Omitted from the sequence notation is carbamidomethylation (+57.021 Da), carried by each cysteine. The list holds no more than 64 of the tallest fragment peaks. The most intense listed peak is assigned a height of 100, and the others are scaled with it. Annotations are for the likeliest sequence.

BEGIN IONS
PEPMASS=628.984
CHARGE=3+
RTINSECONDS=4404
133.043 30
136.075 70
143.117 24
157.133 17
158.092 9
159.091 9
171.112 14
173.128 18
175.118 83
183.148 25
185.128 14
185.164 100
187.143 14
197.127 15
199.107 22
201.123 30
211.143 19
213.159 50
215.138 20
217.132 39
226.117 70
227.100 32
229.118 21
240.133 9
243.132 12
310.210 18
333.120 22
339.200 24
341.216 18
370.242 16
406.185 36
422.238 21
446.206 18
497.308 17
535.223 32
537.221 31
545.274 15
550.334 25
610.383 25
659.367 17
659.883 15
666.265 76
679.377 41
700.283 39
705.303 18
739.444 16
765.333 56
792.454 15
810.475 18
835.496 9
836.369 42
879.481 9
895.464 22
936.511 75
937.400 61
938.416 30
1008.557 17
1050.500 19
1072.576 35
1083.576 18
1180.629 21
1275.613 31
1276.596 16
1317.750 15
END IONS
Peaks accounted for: 175.118 is y1 +R, 550.334 is y4 +LVY, 679.377 is y5 +E, 792.454 is y6 +I, 879.481 is y7 +S, 936.511 is y8 +G, 1083.576 is y9 +F, 1180.629 is y10 +P, 333.120 is b3 +TCA, 446.206 is b4 +I, 545.274 is b5 +V, 705.303 is b6 +C, 158.092 is y1-NH3, 133.043 is Imm-C(cam), 136.075 is Imm-Y
Proposed peptides:
1) TCAIVCPFGSIELVYR 0.99
Chemical formula: C84H133N21O24S2; Share of listed intensity explained: 26%; Backbone bonds with an ion: 11 of 15; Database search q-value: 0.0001; From protein: 4Fe-4S ferredoxin, iron-sulfur binding protein (Moth_1884, Q2RHA5); Residues the ladder does not order: T1-A3, L13-Y15
Likely interfering peptide: VIAGIGVPQITAVMECAR/3 at m/z 629.01, with 213.159 is b2, 341.216 is b4, 406.185 is y3, 535.223 is y4, 666.265 is y5, 765.333 is y6, 835.496 is b9, 836.369 is y7, 1050.500 is y9, 1275.613 is y11

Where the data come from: Sample from Moorella thermoacetica ATCC 39073. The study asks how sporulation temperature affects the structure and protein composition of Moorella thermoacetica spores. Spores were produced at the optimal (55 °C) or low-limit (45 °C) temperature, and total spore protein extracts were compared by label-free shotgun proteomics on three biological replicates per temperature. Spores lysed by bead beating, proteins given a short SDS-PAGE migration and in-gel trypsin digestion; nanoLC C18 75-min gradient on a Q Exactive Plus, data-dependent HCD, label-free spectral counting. Sample details: strain: ATCC 39073; material: spores; treatment: sporulation at 55 °C; medium: meat liver agar; extract: total spore protein extract. The proteins were cleaved with trypsin. Instrument = Exactive Plus; fragmentation = HCD.